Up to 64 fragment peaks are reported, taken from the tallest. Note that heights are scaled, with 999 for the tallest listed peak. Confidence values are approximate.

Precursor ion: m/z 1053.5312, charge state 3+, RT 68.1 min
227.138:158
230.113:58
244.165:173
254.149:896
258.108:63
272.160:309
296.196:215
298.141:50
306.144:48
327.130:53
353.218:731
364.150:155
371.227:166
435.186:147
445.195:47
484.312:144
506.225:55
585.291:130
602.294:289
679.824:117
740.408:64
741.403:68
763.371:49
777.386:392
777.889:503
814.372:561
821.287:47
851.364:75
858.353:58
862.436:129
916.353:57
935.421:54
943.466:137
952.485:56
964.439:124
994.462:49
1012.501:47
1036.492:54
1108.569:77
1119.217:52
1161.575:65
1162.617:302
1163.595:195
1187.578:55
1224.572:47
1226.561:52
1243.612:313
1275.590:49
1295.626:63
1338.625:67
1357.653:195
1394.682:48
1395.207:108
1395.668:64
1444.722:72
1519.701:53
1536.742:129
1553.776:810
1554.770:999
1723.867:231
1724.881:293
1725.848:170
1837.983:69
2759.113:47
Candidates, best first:
  [+57.0215]-LTVLSDEQSEYIGIPVNGPFKPDTYRY 0.40
Matched peaks: y(4) 602.294; y(6) 814.372; y(10) 1243.612; y(11) 1357.653; y(13) 1553.776; y(13)++ 777.386; y(15) 1723.867; y(15)++ 862.436; y(19)++ 1108.569; y(24)++ 1394.682; b(2) 272.160; b(3) 371.227; b(4) 484.312; b(8) 943.466; y(9)-NH3++ 585.291; y(10)-NH3 1226.561; y(13)-NH3 1536.742; y(20)-H2O++ 1163.595; b(2)-H2O 254.149; b(3)-H2O 353.218; b(9)-H2O 1012.501; a(2) 244.165; int. EQ-CO 230.113; int. EQ 258.108; int. LSDE 445.195; y(13)++ iso1 777.889; y(13) iso1 1554.770; y(15) iso1 1724.881

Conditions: The sample is from Phaeodactylum tricornutum. Sample conditions: material: cells. Enzymatic digestion was performed using trypsin. Data were collected on Q Exactive Plus.